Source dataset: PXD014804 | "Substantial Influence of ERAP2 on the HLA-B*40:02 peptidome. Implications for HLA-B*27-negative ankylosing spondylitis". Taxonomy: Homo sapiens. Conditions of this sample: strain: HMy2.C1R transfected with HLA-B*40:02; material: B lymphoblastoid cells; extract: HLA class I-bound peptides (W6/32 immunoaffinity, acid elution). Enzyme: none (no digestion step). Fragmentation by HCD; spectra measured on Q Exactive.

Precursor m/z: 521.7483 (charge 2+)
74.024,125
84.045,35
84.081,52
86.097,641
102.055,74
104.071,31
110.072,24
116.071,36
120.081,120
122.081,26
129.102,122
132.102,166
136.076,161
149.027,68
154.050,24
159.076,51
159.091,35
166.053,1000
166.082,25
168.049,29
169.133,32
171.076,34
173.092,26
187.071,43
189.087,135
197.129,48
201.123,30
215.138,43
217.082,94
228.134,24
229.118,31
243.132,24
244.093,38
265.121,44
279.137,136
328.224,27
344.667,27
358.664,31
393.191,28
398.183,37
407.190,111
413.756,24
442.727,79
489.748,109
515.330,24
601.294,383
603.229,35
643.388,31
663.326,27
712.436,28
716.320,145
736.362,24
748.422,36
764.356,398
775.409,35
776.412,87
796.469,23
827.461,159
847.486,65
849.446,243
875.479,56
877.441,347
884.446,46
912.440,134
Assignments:
  84.045 E-H2O immonium
  86.097 L/I immonium
  102.055 E immonium
  136.076 Y immonium
  166.053 y1
  215.138 y2-CH4SO
  279.137 y2
  489.748 precursor-CH4SO++
  601.294 b5
  736.362 a6
  764.356 b6
  849.446 a7
  877.441 b7
Peptide call: TERVDYLM[Oxidation] (confidence 40%) / RDLTDYLM[Oxidation] (confidence 20%) / another sequence or form (confidence 40%)
More than one sequence is compatible with the scan.